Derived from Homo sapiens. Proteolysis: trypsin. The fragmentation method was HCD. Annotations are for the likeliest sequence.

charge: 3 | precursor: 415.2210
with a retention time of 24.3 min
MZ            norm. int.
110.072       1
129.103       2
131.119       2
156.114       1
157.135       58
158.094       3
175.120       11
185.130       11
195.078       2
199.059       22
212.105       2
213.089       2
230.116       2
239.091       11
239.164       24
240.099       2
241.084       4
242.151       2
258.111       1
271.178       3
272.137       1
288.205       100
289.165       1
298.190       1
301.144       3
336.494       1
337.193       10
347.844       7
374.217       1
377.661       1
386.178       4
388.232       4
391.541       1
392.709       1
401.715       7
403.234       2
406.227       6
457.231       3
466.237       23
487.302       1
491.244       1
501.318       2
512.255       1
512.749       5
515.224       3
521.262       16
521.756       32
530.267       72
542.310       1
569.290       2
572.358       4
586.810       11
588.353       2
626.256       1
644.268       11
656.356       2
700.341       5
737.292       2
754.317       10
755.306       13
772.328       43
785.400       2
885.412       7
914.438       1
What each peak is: y1 (175.120), y2 (288.205), y3 (403.234), y5++ (337.193), y6++ (401.715), y7++ (466.237), y8++ (530.267), y9++ (586.810), y9+++ (391.541), b2 (185.130), y1-NH3 (158.094), y2-NH3 (271.178), y4-NH3 (542.310), y5-NH3 (656.356), y6-NH3 (785.400), y6-H2O++ (392.709), y7-NH3 (914.438), y7-H2O++ (457.231), y8-H2O++ (521.262), y8-NH3++ (521.756), a2 (157.135), internal QE-CO (230.116), internal QE-H2O (240.099), internal LQ (242.151), internal QE (258.111), internal RD (272.137), internal NRD (386.178), internal ENRD (515.224)
Peptide matches:
1) ALQEENRDLR (secure, 99%)
Modified residues: none | Formula: C50H86N18O19 | Calculated mass: 1242.6317 Da | Share of listed intensity explained: 65% | Bonds covered: 8 of 9 | Species: Homo sapiens